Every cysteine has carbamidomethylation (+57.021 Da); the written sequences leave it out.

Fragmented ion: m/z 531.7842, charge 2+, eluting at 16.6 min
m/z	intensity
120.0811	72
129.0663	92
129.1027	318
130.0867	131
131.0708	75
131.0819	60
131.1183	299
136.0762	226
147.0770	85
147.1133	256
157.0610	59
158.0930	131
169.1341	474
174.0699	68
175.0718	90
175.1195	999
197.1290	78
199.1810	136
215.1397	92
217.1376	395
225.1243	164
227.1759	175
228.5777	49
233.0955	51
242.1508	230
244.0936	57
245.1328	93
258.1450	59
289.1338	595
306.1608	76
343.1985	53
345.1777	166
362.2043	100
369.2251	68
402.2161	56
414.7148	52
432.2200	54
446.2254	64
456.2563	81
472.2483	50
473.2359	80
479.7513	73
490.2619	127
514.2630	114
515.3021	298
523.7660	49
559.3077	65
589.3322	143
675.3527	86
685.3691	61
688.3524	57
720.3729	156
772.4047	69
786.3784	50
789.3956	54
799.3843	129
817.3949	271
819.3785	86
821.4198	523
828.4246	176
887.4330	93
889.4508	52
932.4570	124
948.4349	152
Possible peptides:
  LQTMVQNTK [99%]
Modifications: none
Formula: C44H79N13O15S
Precursor mass error: -0.1 ppm
Bonds covered: 6 of 8
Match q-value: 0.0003
Protein's organism: Homo sapiens
Neutral mass: 1061.554 Da
Peak identities: 129.1027 -> y1-18; 130.0867 -> y1-17; 147.1133 -> y1; 225.1243 -> b2-17; 242.1508 -> b2; 343.1985 -> b3; 345.1777 -> y3-17; 362.2043 -> y3; 472.2483 -> y4-18; 473.2359 -> y4-17; 490.2619 -> y4; 589.3322 -> y5; 720.3729 -> y6; 821.4198 -> y7; 932.4570 -> y8-17

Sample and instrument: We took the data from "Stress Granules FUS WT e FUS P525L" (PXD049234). Sample organism: Homo sapiens. The study characterises the protein content of stress granules in a neural human cell model carrying wild-type FUS or the ALS-linked FUS P525L mutant. Stress granules induced by arsenite were immunoprecipitated through GFP-tagged G3BP1, with beads-only controls, in triplicate. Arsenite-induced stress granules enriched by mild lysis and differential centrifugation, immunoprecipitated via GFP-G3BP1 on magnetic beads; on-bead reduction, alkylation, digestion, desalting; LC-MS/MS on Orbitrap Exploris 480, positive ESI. Conditions of this sample: material: stress granule immunoprecipitate; genotype: FUS P525L; treatment: anti-GFP pull-down (GFP-G3BP1); stress: sodium arsenite 0.5 mM. Digestion enzyme: trypsin. The spectra come from Orbitrap Exploris 480, and fragmentation was by HCD.